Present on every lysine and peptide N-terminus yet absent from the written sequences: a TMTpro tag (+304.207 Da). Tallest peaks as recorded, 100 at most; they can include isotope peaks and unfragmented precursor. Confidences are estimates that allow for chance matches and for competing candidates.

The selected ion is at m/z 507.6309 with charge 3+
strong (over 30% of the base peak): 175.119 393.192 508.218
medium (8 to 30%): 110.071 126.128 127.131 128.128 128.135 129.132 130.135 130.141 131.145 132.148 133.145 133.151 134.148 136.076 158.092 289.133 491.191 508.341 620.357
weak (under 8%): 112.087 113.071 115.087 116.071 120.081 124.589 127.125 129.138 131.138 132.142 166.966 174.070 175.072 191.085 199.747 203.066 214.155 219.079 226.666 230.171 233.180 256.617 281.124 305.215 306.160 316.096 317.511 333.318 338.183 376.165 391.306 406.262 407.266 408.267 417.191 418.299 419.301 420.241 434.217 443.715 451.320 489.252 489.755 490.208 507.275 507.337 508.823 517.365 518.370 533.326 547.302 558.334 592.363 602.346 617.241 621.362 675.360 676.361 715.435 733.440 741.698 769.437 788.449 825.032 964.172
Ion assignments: 175.119 y(1); 306.160 y(2); 434.217 y(3); 547.302 y(4); 675.360 y(5); 338.183 y(5) 2+; 788.449 y(6); 420.241 b(1); 533.326 b(2); 620.357 b(3); 733.440 b(4); 158.092 y(1)-NH3; 289.133 y(2)-NH3; 417.191 y(3)-NH3; 602.346 b(3)-H2O; 715.435 b(4)-H2O; 592.363 a(3); 112.087 immonium R-NH3; 305.215 whole tag; 126.128 reporter ion; 127.125 reporter ion; 127.131 reporter ion; 128.128 reporter ion; 128.135 reporter ion; 129.132 reporter ion; 129.138 reporter ion; 130.135 reporter ion; 130.141 reporter ion; 131.138 reporter ion; 131.145 reporter ion; 132.142 reporter ion; 132.148 reporter ion; 133.145 reporter ion; 133.151 reporter ion; 134.148 reporter ion; 621.362 b(3) iso1; 676.361 y(5) iso1
Plausible peptides:
1. DLSLLQIQMR (prob. 99%)
PTMs: only the fixed ones
Chemical formula: C60[13C]7H118N16[15N]2O19S
Monoisotopic mass: 1519.8717 Da
Bond coverage: 9 of 9
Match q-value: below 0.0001

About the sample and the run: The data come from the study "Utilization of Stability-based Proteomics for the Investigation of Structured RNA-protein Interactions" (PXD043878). Sample species: Homo sapiens. Conditions of this sample: strain: LNCaP; material: nuclear lysate. Proteins were digested with trypsin. Mass spectrometer Orbitrap Exploris 480, fragmentation HCD.